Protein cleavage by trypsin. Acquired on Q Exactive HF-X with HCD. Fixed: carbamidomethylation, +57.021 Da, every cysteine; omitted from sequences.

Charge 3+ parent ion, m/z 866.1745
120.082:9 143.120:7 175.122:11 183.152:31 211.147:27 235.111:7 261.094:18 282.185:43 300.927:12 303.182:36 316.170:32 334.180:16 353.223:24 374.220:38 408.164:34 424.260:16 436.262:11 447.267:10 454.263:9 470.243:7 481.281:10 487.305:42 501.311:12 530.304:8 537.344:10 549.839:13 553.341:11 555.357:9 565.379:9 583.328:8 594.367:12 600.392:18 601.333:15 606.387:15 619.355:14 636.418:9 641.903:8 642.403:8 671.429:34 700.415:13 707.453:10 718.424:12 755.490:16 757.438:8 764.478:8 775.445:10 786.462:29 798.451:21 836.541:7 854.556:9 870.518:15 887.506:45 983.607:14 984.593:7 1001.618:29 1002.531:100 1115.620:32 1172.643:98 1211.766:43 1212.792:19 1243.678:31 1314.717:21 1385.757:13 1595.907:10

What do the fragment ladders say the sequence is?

The 3+ precursor at m/z 866.1745 corresponds to a neutral mass of 2595.502 Da.

y series, C-terminal residue first, counted from water plus a proton (19.018):
y1 175.122: +156.104 = R
y ion 303.182: +128.060 = possibly Q, or A + G (order not shown)
y ion 374.220: +71.038 = A
y ion 487.305: +113.085 = L/I
y ion 600.392: +113.087 = L/I
y ion 671.429: +71.037 = A
y ion 786.462: +115.033 = D
y ion 887.506: +101.044 = T
y ion 1002.531: +115.025 = D
y ion 1115.620: +113.089 = L/I
y ion 1172.643: +57.023 = G
y ion 1243.678: +71.035 = A
y ion 1314.717: +71.039 = A
y ion 1385.757: +71.040 = A
y ion 1595.907: +210.150 = possibly L/I + P (order not shown)
How far from the last y ion to MH+? 1000.60 = a gap, not read here

b series, reading in from the N-terminus, initial value a proton (1.007):
b2 235.111: +234.104 = possibly A + Y, or F + S, or H + P (order not shown)
b3 334.180: +99.069 = V
b4 447.267: +113.087 = L/I
b6 619.355: +172.088 = possibly A + T (order not shown)
b7 718.424: +99.069 = V
b8 775.445: +57.021 = G
b10 1001.618: +226.173 = a mass that would fit L/I + L/I
b12 1211.766: +210.148 = possibly L/I + P (order not shown)

The steps fix [gap 234.104]VL[gap 172.088]VG[gap 226.173][gap 210.148]AAAGLDTDALLA[gap 128.060]R, where a mass stands for residues that they leave open. Leu and Ile weigh the same, so both are written L.

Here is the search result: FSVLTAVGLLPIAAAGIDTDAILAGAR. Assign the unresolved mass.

234.104 Da is FS, whose residues add up to 234.100.
172.088 Da is TA, whose residues add up to 172.085.
226.173 Da is LL, whose residues add up to 226.168.
210.148 Da is PI, whose residues add up to 210.137.
128.060 Da is GA, whose residues add up to 128.059.
Peptide mass: 2595.464 Da (calculated).

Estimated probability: 0.99
Ion assignments:
| m/z | ion |
|---|---|
| 120.082 | imm(F) |
| 175.122 | y1 |
| 183.152 | int(LP-CO) |
| 211.147 | int(LP) |
| 235.111 | b2 |
| 282.185 | int(PIA) |
| 303.182 | y3 |
| 316.170 | b3-H2O |
| 334.180 | b3 |
| 353.223 | int(PIAA) |
| 374.220 | y4 |
| 424.260 | int(PIAAA) |
| 447.267 | b4 |
| 481.281 | int(PIAAAG) |
| 487.305 | y5 |
| 530.304 | b5-H2O |
| 600.392 | y6 |
| 619.355 | b6 |
| 671.429 | y7 |
| 700.415 | b7-H2O |
| 718.424 | b7 |
| 757.438 | b8-H2O |
| 775.445 | b8 |
| 786.462 | y8 |
| 798.451 | y17 2+ |
| 870.518 | b9-H2O |
| 887.506 | y9 |
| 983.607 | b10-H2O |
| 1001.618 | b10 |
| 1002.531 | y10 |
| 1115.620 | y11 |
| 1172.643 | y12 |
| 1211.766 | b12 |
| 1243.678 | y13 |
| 1314.717 | y14 |
| 1385.757 | y15 |
| 1595.907 | y17 |